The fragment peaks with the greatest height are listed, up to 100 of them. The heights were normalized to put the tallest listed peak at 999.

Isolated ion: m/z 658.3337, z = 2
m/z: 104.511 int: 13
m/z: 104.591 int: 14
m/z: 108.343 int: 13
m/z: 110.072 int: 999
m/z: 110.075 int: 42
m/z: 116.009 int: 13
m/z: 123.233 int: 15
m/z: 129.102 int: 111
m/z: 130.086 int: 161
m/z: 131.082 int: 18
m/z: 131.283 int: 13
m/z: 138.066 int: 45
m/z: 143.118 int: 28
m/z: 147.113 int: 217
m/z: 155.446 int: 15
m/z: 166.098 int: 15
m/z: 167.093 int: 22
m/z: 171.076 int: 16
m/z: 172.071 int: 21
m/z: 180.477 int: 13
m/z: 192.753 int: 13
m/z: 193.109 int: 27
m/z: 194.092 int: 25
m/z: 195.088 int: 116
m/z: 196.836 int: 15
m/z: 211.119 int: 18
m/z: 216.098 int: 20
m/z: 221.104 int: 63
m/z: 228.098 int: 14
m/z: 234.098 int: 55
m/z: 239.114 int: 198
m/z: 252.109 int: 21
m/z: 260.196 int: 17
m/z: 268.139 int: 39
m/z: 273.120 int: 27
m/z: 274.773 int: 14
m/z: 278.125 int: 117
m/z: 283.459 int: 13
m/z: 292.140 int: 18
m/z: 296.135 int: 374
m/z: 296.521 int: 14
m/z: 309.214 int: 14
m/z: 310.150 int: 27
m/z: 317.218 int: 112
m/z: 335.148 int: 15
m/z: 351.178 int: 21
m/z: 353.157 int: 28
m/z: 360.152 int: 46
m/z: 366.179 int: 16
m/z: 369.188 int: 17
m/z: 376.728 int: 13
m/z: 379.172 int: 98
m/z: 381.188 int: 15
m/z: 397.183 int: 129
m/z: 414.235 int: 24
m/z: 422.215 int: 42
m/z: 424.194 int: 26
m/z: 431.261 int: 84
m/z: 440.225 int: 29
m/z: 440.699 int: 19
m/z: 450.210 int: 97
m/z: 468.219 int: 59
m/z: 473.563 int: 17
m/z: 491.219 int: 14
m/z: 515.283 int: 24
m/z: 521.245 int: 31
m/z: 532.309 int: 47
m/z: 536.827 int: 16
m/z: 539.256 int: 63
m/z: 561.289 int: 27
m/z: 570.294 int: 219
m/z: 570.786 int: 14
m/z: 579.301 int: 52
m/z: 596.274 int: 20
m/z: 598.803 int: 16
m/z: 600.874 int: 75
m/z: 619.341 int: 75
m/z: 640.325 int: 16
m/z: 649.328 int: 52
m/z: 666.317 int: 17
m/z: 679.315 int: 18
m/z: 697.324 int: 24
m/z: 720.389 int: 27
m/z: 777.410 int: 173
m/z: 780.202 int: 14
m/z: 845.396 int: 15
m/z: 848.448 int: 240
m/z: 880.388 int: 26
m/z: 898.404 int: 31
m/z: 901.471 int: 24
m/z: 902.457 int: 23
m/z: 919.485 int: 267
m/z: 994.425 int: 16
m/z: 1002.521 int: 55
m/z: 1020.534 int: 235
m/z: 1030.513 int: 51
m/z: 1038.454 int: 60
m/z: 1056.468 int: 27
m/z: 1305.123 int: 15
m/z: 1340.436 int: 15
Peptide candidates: {"TGHTAAGTSTNGIK": "99%"}
Modified residues: none; Chemical formula: C53H90N18O21; Calculated mass: 1314.6528 Da; Error: +0.0 ppm; Cleavages seen: 12 of 13; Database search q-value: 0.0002; Protein match: N(4)-(beta-N-acetylglucosaminyl)-L-asparaginase (Aga, Q64191); Observed mass: 1314.653 Da; Order taken from the database: T1-G2
Explained peaks: 110.072 H immonium, 129.102 y1-H2O, 130.086 y1-NH3, 131.082 a2, 147.113 y1, 167.093 internal-GH-CO, 172.071 internal-NG, 195.088 internal-GH, 211.119 internal-HT-CO, 216.098 internal-TN, 221.104 internal-HT-H2O, 239.114 internal-HT, 260.196 y2, 268.139 a3, 273.120 internal-TNG, 278.125 b3-H2O, 292.140 internal-HTA-H2O, 296.135 b3, 310.150 internal-HTA, 317.218 y3, 360.152 internal-STNG, 369.188 a4, 379.172 b4-H2O, 381.188 internal-HTAA, 397.183 b4, 414.235 y4-NH3, 431.261 y4, 440.225 a5, 450.210 b5-H2O, 468.219 b5, 491.219 b11-H2O++, 515.283 y5-NH3, 521.245 b6-H2O, 532.309 y5, 539.256 b6, 570.294 y12-H2O++, 570.786 y12-NH3++, 579.301 y12++, 596.274 b7, 598.803 y13-H2O++, 619.341 y6, 649.328 parent-H2O++, 679.315 b8-H2O, 697.324 b8, 720.389 y7, 777.410 y8, 848.448 y9, 901.471 y10-H2O, 902.457 y10-NH3, 919.485 y10, 1002.521 y11-H2O, 1020.534 y11, 1038.454 b12-H2O, 1056.468 b12

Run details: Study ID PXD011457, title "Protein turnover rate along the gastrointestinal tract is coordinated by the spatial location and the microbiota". The sample originates from Mus musculus. Sample details: fraction: SAX fraction pH 11. The proteins were cleaved with trypsin. Fragmentation = HCD.